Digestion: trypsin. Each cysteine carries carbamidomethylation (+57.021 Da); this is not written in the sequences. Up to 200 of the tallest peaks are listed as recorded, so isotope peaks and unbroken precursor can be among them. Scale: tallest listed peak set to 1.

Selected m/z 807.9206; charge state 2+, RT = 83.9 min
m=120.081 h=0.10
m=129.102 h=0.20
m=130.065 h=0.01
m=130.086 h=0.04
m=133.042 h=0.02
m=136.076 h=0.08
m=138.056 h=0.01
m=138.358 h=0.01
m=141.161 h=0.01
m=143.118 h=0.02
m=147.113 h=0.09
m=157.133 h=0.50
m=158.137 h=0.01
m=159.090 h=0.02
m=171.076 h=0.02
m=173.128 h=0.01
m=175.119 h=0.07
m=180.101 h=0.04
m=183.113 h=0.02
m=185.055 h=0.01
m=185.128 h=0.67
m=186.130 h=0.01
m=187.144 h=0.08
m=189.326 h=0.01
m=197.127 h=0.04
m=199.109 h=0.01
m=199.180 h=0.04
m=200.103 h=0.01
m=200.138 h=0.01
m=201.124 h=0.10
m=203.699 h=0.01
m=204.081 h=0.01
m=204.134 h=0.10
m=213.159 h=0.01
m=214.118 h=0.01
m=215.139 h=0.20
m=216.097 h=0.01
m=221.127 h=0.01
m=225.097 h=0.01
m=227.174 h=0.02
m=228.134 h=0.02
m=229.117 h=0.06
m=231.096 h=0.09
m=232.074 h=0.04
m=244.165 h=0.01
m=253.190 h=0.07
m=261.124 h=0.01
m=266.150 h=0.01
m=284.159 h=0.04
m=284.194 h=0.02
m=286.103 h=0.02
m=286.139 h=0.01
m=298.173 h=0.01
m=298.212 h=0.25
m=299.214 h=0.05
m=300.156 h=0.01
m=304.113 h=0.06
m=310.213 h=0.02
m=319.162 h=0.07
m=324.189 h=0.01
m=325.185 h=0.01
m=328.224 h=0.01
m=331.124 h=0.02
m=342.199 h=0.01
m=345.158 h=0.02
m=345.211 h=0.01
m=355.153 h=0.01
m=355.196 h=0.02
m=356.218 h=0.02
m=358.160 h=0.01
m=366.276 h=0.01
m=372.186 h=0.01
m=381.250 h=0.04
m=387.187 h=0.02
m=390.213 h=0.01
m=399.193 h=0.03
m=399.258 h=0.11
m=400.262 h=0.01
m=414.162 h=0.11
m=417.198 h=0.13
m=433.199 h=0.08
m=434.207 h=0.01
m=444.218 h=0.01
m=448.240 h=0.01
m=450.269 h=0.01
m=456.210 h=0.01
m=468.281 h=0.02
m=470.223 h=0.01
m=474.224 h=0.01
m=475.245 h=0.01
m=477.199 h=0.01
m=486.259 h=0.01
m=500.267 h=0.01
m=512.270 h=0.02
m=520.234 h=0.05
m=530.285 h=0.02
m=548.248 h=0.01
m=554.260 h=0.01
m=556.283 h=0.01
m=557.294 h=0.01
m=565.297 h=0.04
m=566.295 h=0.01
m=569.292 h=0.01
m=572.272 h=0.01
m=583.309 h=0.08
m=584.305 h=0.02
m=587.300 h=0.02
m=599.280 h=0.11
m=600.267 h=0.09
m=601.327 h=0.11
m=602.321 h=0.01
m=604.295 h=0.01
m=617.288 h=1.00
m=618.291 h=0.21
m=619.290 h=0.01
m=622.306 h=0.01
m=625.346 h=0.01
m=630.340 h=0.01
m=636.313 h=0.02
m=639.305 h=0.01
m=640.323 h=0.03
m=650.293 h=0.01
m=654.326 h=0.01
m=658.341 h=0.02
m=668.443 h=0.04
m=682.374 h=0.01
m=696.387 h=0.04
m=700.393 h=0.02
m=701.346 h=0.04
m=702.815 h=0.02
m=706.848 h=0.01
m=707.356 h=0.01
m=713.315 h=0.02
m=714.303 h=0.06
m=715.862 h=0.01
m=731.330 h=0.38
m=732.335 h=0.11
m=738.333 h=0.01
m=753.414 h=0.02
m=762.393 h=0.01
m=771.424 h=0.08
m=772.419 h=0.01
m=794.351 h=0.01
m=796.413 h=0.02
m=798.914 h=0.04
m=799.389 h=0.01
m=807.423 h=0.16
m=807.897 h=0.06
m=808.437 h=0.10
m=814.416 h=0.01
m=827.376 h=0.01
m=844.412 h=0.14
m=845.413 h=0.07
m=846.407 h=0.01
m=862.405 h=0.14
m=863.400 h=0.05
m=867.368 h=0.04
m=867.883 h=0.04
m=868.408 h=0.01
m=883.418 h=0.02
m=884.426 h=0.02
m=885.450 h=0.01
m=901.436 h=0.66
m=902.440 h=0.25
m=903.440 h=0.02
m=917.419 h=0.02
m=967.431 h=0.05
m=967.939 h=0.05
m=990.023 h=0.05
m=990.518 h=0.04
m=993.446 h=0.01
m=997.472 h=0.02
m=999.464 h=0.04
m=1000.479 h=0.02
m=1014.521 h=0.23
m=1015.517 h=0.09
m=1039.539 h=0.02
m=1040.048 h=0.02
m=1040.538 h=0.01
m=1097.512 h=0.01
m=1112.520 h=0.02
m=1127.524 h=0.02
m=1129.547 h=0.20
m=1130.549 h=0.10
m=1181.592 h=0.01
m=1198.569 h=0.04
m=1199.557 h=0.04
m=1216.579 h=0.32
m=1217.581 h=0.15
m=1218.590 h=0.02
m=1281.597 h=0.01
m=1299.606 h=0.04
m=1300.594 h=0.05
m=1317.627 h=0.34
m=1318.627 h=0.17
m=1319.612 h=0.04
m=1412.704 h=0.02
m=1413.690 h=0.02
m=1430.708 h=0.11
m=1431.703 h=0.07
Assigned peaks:
147.113 y1
204.134 y2
319.162 y3
433.199 y4
520.234 y5
617.288 y6
731.330 y7
844.412 y8
901.436 y9
1014.521 y10
1129.547 y11
1216.579 y12
1317.627 y13
1430.708 y14
715.862 y14^2
185.128 b2
298.212 b3
399.258 b4
771.424 b8
129.102 y1-H2O
130.086 y1-NH3
599.280 y6-H2O
600.267 y6-NH3
713.315 y7-H2O
714.303 y7-NH3
883.418 y9-H2O
1112.520 y11-NH3
1198.569 y12-H2O
1199.557 y12-NH3
1299.606 y13-H2O
1300.594 y13-NH3
1412.704 y14-H2O
1413.690 y14-NH3
706.848 y14-H2O^2
381.250 b4-H2O
468.281 b5-H2O
583.309 b6-H2O
696.387 b7-H2O
753.414 b8-H2O
157.133 a2
798.914 p-H2O^2
187.144 int. LT-CO
197.127 int. LT-H2O
199.180 int. IL-CO
200.138 int. LN-CO
201.124 int. DL-CO
215.139 int. LT
227.174 int. IL
228.134 int. LN
229.117 int. DL
284.194 int. LGL
286.103 int. TSD-H2O
286.139 int. DLG
304.113 int. TSD
310.213 int. ILT-H2O
325.185 int. LNP
328.224 int. ILT
414.162 int. PSND
417.198 int. LTSD
158.137 a2 isotope
186.130 b2 isotope
299.214 b3 isotope
400.262 b4 isotope
434.207 y4 isotope
618.291 y6 isotope
619.290 y6 2nd isotope
732.335 y7 isotope
845.413 y8 isotope
884.426 y9-H2O isotope
902.440 y9 isotope
903.440 y9 2nd isotope
1015.517 y10 isotope
1130.549 y11 isotope
1217.581 y12 isotope
1218.590 y12 2nd isotope
1318.627 y13 isotope
1431.703 y14 isotope
Best candidate: AILTSDLGLNPSNDGK
Probability: 99%
Other candidates: none in contention
PTMs: none | Elemental formula: C68H115N19O26 | Monoisotopic mass: 1613.8261 Da | Mass error: +0.4 ppm | Intensity explained: 75% | Bonds covered: 14 of 15 | Order taken from the database: A1-I2